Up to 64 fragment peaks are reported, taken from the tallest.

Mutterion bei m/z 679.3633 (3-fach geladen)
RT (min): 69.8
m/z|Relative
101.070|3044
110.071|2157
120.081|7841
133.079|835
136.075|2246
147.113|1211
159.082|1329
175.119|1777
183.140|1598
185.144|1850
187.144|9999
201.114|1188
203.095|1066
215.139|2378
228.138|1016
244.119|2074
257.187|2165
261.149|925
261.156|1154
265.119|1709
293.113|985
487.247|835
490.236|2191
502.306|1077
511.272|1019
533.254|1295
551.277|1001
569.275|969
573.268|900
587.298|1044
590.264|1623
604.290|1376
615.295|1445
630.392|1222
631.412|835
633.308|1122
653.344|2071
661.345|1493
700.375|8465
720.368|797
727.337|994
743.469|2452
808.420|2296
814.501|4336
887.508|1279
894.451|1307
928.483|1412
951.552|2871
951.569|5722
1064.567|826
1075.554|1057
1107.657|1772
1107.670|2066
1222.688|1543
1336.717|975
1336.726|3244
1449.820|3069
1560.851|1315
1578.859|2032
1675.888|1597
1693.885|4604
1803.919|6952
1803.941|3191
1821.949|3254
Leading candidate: TLQDELNDGVHALQLITR
P(correct): 0.99
Other possibilities: n/a
Chemical formula: C87H146N26O30 | Precursor mass error: -0.9 ppm | Explained intensity: 42% | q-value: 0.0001
Fragment assignments: [(175.12, "y1"), (630.39, "y5"), (743.47, "y6"), (814.50, "y7"), (951.57, "y8"), (1107.66, "y10"), (1222.69, "y11"), (1336.73, "y12"), (1449.82, "y13"), (1578.86, "y14"), (1693.89, "y15"), (1821.95, "y16"), (215.14, "b2"), (1560.85, "y14-H2O"), (1675.89, "y15-H2O"), (1803.94, "y16-H2O"), (187.14, "a2"), (101.07, "Imm-Q"), (110.07, "Imm-H")]

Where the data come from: The digest was prepared with trypsin.